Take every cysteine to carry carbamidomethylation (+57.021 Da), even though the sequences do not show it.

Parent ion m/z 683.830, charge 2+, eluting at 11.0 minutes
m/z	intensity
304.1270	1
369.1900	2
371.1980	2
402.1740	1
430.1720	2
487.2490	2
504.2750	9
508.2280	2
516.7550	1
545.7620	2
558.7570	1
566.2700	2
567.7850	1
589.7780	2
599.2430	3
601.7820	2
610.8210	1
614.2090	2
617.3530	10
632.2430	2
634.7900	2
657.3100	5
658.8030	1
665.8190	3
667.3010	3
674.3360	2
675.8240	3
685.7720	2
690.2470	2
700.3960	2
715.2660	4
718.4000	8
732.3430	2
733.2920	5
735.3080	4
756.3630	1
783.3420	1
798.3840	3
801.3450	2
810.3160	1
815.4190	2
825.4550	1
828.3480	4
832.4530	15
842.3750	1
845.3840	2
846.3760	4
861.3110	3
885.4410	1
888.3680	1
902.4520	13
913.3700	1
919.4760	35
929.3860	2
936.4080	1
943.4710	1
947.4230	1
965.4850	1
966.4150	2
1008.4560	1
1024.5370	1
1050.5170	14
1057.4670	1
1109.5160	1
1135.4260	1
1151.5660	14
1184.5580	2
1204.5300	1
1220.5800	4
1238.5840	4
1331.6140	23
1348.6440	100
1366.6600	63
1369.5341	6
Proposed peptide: QSTMSNTLTQQK - 0.99
PTMs: none | Monoisotopic mass: 1365.6558 Da | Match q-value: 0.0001 | Protein match: Pre-mRNA polyadenylation factor Fip1 domain-containing protein (PDIGIT_LOCUS15286, A0A9W4US74) | Precursor neutral mass: 1365.645 Da
Fragment annotation:
1366.6600  prec
919.4760  y8
832.4530  y7
1050.5170  y9
1151.5660  y10
902.4520  y8-NH3
617.3530  y5
504.2750  y4
718.4000  y6
733.2920  b7-NH3
1238.5840  y11
846.3760  b8-NH3
1220.5800  b11
632.2430  b6-NH3
700.3960  y6-H2O
487.2490  y4-NH3
815.4190  y7-NH3
845.3840  b8-H2O
430.1720  b4-H2O
567.7850  y10-NH3++
947.4230  b9-NH3
516.7550  y9-H2O++

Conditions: Origin (species): Periconia digitata. Conditions of this sample: strain: Y3 (CNCM I-4278); material: mycelium. Protease for the digest: trypsin. Instrument | timsTOF Pro.